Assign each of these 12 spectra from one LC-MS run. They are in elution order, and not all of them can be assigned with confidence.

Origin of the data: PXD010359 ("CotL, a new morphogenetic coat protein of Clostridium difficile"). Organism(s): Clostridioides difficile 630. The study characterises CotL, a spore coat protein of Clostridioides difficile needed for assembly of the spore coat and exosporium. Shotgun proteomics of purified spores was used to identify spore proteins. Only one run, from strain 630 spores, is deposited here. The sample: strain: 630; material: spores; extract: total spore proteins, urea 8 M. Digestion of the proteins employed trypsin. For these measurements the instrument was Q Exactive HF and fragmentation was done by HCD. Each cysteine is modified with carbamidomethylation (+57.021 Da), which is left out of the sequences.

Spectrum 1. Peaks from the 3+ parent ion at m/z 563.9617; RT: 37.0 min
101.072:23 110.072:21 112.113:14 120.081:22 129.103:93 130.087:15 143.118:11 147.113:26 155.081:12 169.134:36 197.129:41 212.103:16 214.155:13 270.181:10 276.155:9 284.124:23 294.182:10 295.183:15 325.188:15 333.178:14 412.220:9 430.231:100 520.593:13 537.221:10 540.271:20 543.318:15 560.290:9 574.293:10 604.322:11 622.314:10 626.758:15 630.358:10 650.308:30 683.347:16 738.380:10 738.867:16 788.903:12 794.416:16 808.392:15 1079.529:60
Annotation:
147.113 y1+ +K
276.155 y2+ +E
333.178 y3+ +G
430.231 y4+ +P
543.318 y5+ +L
794.416 y8+ +GGH
1079.529 y11+ +PGM
540.271 y11++
604.322 y12++ +K
683.347 y14++ +GT
197.129 b2+ +(+26)-IG
325.188 b3+ +Q
574.293 b12++
129.103 y1-H2O+
130.087 y1-NH3+
412.220 y4-H2O+
738.380 y15-H2O++
738.867 y15-NH3++
622.314 b13-NH3++
112.113 a1+
169.134 a2+
155.081 int PG
284.124 int PGE
537.221 int PGMGGH
101.072 imm. Q
110.072 imm. H
Proposed sequence: (+26)-IGQGTKPGMGGHLPGEK - favoured, 70%

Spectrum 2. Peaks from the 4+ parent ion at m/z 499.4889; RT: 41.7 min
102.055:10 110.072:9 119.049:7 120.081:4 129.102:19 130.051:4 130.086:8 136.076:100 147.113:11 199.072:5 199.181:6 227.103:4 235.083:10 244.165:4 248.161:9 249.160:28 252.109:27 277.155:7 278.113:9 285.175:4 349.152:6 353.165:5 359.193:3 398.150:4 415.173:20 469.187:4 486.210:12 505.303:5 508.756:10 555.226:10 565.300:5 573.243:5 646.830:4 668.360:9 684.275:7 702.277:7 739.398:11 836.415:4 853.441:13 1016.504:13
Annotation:
147.113 y1+ +K
248.161 y2+ +T
505.303 y4+ +KE
668.360 y5+ +Y
739.398 y6+ +A
853.441 y7+ +N
1016.504 y8+ +Y
508.756 y8++
565.300 y9++ +I
646.830 y10++ +Y
252.109 b2+ +NH
415.173 b3+ +Y
486.210 b4+ +A
573.243 b5+ +S
129.102 y1-H2O+
130.086 y1-NH3+
359.193 y3-H2O+
836.415 y7-NH3+
235.083 b2-NH3+
398.150 b3-NH3+
469.187 b4-NH3+
555.226 b5-H2O+
684.275 b6-H2O+
249.160 int YI-CO
277.155 int YI
278.113 int YN
349.152 int YNA
102.055 imm. E
110.072 imm. H
136.076 imm. Y
Proposed sequence: NHYASEYIYNAYKETK as its M+1 isotope - secure, 99%
Share of listed intensity explained: 88%
Residues the ladder does not order: N1-H2, K13-E14

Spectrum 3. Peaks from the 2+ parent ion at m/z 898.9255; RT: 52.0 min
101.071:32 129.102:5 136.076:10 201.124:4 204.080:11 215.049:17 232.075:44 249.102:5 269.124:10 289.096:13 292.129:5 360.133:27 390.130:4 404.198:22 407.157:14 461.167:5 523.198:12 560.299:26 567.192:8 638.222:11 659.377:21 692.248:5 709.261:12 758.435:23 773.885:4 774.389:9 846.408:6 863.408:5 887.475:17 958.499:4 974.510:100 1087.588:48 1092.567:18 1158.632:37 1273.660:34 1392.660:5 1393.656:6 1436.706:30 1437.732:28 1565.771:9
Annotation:
404.198 y3+ +PCK
560.299 y4+ +R
758.435 y6+ +VV
887.475 y7+ +E
974.510 y8+ +S
1087.588 y9+ +I
1158.632 y10+ +A
1273.660 y11+ +D
232.075 b2+ +AC
360.133 b3+ +Q
523.198 b4+ +Y
638.222 b5+ +D
709.261 b6+ +A
1392.660 b12+
129.102 y1-H2O+
773.885 y13-H2O++
774.389 y13-NH3++
204.080 a2+
201.124 int IS
289.096 int CQ
292.129 int QY
407.157 int QYD
101.071 imm. Q
136.076 imm. Y
1393.656 b12+ 13C
Proposed sequence: ACQYDAISEVVRPCK as its M+1 isotope - secure, 99%
Share of listed intensity explained: 75%
Residues the ladder does not order: A1-C2, P13-K15

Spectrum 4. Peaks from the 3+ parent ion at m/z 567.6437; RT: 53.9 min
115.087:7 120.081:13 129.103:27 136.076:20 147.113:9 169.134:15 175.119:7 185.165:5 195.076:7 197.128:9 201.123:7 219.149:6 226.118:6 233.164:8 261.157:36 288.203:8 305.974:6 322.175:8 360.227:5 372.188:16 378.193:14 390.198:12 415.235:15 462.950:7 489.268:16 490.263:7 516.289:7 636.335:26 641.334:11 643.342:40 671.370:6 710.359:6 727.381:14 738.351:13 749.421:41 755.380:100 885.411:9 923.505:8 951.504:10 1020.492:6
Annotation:
147.113 y1+ +K
261.157 y2+ +N
390.198 y3+ +E
489.268 y4+ +V
636.335 y5+ +F
749.421 y6+ +I
641.334 b6+
755.380 b7+ +N
378.193 b7++
951.504 b9+ +PV
129.103 y1-H2O+
372.188 y3-H2O+
738.351 b7-NH3+
115.087 a2+
727.381 a7+
923.505 a9+
169.134 int PV-CO
197.128 int PV
360.227 int VIF
120.081 imm. F
Proposed sequence: AAIRDNNPVIFVENK as its M+1 isotope - secure, 99%
Share of listed intensity explained: 68%
Residues the ladder does not order: A1-N6, P8-V9

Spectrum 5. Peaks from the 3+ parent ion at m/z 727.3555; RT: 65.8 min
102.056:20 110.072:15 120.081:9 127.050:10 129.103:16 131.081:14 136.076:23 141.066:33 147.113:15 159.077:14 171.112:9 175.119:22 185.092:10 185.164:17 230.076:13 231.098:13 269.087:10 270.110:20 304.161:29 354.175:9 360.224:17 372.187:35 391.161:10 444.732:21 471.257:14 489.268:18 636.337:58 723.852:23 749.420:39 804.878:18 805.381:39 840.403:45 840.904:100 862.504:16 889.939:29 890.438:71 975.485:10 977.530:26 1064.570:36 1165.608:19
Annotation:
175.119 y1+ +R
304.161 y2+ +E
444.732 y7++
723.852 y12++
805.381 y13++ +Y
840.904 y14++ +A
890.438 y15++ +V
975.485 y17++ +GL
269.087 b4-NH3+
102.056 imm. E
136.076 imm. Y
Proposed sequence: GNGGLVAYLNTN(deam)DAREVEER as its M+2 isotope - outside chance, 35% / GNGGLVAYLN(deam)TNDAREVEER as its M+2 isotope - outside chance, 30% / GN(deam)GGLVAYLNTNDAREVEER as its M+2 isotope - outside chance, 20%

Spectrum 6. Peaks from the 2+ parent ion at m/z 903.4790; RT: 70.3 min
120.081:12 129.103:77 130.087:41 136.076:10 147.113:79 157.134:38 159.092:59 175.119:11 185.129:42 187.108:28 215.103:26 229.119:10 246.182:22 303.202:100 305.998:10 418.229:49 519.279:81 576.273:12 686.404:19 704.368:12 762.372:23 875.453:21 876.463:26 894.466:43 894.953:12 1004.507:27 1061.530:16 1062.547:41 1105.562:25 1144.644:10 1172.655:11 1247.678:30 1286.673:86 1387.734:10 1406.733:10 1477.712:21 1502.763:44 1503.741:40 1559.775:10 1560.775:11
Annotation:
147.113 y1+ +K
246.182 y2+ +V
303.202 y3+ +G
418.229 y4+ +N(deam)
519.279 y5+ +T
894.466 y8+ +FLD
1406.733 y12+
185.129 b2+ +AI
1286.673 b11+
1387.734 b12+ +T
1502.763 b13+ +N(deam)
1559.775 b14+ +G
129.103 y1-H2O+
130.087 y1-NH3+
876.463 y8-H2O+
1503.741 y13-H2O+
157.134 a2+
187.108 int VD-CO
215.103 int VD
229.119 int DI
120.081 imm. F
1560.775 b14+ 13C
Proposed sequence: AIVDINREFLDTN(deam)GVK as its M+1 isotope - favoured, 70%

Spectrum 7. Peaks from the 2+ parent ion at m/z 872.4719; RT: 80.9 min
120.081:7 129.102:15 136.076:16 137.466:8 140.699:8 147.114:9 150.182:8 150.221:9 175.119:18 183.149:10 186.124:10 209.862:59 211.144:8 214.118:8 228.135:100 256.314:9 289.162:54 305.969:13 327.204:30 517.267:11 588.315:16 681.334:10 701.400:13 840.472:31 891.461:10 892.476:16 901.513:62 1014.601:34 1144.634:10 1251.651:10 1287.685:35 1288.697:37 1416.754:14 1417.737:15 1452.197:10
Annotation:
175.119 y1+ +R
289.162 y2+ +N
517.267 y4+ +ID
588.315 y5+ +A
701.400 y6+ +I
901.513 y8+ +SI
1014.601 y9+ +I
1287.685 y12+ +GSE
1416.754 y13+ +E
228.135 b2+ +IN
327.204 b3+ +V
186.124 int NV-CO
214.118 int NV
1288.697 y12+ 13C
Proposed sequence: INVEGSEISIIAIDNR as its M+1 isotope - secure, 99%
Share of listed intensity explained: 60%
Residues the ladder does not order: I1-N2, G5-E7, S9-I10, I13-D14

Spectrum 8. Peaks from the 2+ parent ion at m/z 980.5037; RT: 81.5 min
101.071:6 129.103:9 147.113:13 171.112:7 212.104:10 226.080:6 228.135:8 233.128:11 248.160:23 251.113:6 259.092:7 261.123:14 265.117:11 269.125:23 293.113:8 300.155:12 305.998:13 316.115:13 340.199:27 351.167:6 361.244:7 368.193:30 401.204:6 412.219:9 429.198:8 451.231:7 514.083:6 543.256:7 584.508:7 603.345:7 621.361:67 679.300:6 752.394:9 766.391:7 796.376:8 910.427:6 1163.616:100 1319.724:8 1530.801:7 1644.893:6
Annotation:
147.113 y1+ +K
248.160 y2+ +T
361.244 y3+ +I
621.361 y5+ +PY
752.394 y6+ +M
1163.616 y10+
1530.801 y14+
171.112 b2+ +IG
300.155 b3+ +E
429.198 b4+ +E
796.376 b8+
129.103 y1-H2O+
603.345 y5-H2O+
679.300 b7-H2O+
401.204 a4+
212.104 int PN
228.135 int NL
233.128 int PY-CO
259.092 int EE
261.123 int PY
269.125 int PNG
316.115 int GEE
368.193 int PNGV
412.219 int PSNL
543.256 int PSNLM
Proposed sequence: IGEEPNGVPSNLMPYITK as its M+1 isotope - secure, 99%
Share of listed intensity explained: 76%
Residues the ladder does not order: I1-G2, P5-V8, P9-L12, P14-Y15

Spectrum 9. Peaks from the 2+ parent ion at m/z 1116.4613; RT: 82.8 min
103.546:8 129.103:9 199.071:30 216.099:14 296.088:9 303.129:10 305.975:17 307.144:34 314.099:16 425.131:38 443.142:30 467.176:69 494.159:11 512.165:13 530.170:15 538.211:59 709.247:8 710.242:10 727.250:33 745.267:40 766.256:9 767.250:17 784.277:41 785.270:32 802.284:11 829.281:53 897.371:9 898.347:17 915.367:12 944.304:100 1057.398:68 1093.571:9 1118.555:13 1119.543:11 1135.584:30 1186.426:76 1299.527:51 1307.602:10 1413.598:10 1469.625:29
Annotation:
307.144 y2+ +CK
467.176 y3+ +C
538.211 y4+ +A
829.281 y6+ +CM
944.304 y7+ +D
1057.398 y8+ +I
1186.426 y9+ +E
1299.527 y10+ +L
1469.625 y12+ +GL
129.103 y1-H2O+
314.099 b3-NH3+
443.142 b4-NH3+
530.170 b5-NH3+
745.267 b7-NH3+
802.284 b8-NH3+
915.367 b9-NH3+
216.099 a2+
303.129 a3+
Proposed sequence: QN(deam)SESNTGLLEIDCMACCK as its M+1 isotope - probable, 90%
Share of listed intensity explained: 64%
Residues the ladder does not order: Q1-T7, G8-L9, C14-M15, C18-K19

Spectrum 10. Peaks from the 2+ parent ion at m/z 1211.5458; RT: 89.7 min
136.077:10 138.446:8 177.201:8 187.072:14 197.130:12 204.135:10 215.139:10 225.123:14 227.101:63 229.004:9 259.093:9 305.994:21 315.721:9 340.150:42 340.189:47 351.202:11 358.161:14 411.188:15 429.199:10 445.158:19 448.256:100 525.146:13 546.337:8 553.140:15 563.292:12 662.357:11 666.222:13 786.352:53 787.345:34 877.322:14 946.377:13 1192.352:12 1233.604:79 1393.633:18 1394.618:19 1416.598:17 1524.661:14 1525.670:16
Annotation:
204.135 y2+ +GK
351.202 y3+ +F
448.256 y4+ +P
563.292 y5+ +D
662.357 y6+ +V
1233.604 y12+
1393.633 y13+ +C
1524.661 y14+ +M
358.161 b3+ +ELD
429.199 b4+ +A
225.123 b2-H2O+
340.150 b3-H2O+
411.188 b4-H2O+
215.139 a2+
187.072 int DA
227.101 int EP
340.189 int PEI
1525.670 y14+ 13C
Proposed sequence: ELDAEPEIMCPGGSCIVDPFGK as its M+1 isotope - probable, 90%
Share of listed intensity explained: 61%
Residues the ladder does not order: E1-D3, E5-I8, P11-I16, G21-K22

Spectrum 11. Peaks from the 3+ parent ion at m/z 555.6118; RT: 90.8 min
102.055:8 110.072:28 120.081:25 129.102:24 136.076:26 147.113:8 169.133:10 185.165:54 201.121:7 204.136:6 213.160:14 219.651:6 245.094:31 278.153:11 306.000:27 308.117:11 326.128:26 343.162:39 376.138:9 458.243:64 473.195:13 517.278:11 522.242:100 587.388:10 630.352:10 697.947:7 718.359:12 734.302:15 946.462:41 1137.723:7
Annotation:
147.113 y1+ +K
278.153 y2+ +M
522.242 y4+ +PM(ox)
718.359 y6+ +PV
213.160 b2+ +VI
946.462 b8+
129.102 y1-H2O+
458.243 y4-CH4SO+
185.165 a2+
245.094 int PM(ox)
326.128 int GMH
376.138 int PM(ox)M
473.195 int GMHF
110.072 imm. H
120.081 imm. F
Proposed sequence: VIGMHFFNPVPM(ox)MK as its M+1 isotope - favoured, 75% / VIGMHFFNPVPMM(ox)K as its M+1 isotope - outside chance, 15%

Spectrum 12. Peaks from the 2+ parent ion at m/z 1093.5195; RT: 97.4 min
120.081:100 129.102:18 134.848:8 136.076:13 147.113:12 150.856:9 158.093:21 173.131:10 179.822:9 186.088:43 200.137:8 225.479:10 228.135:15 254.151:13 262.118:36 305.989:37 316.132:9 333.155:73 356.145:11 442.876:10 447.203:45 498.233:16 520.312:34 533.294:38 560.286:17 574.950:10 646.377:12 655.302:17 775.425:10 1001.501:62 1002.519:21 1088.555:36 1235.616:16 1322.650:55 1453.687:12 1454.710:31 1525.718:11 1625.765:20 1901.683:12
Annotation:
147.113 y1+ +K
533.294 y5+
646.377 y6+ +I
775.425 y7+ +E
1001.501 y9+ +PE
1088.555 y10+ +S
1235.616 y11+ +F
1322.650 y12+ +S
1453.687 y13+ +M
1625.765 y15+ +TA
186.088 b2+ +NA
333.155 b3+ +F
447.203 b4+ +N
560.286 b5+ +I
129.102 y1-H2O+
316.132 b3-NH3+
158.093 a2+
228.135 int NI
262.118 int FN
356.145 int PEE
120.081 imm. F
Proposed sequence: NAFNITAMSFSPEEIADSIK as its M+1 isotope - probable, 90%
Share of listed intensity explained: 70%
Residues the ladder does not order: N1-A2, T6-A7, P12-E13, A16-I19